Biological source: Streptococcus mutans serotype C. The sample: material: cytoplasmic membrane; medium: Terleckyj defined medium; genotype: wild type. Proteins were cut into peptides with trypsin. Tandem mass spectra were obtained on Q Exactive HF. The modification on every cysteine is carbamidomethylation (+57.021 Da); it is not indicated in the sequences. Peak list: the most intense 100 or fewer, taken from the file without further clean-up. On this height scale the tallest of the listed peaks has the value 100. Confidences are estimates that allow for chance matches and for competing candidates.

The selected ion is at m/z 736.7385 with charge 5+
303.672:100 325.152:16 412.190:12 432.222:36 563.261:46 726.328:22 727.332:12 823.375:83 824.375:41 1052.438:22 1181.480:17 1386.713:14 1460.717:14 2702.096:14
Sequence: EVNAESALKEVTDMFVTLFENMEDNPYMQER 60%; or something else 40%
Marked peaks: b3-H2O at 325.152, y6^2+ at 412.190, y3 at 432.222, y4 at 563.261, y5 at 726.328, y5 isotope at 727.332, y6 at 823.375, y6 isotope at 824.375, y8 at 1052.438, y9 at 1181.480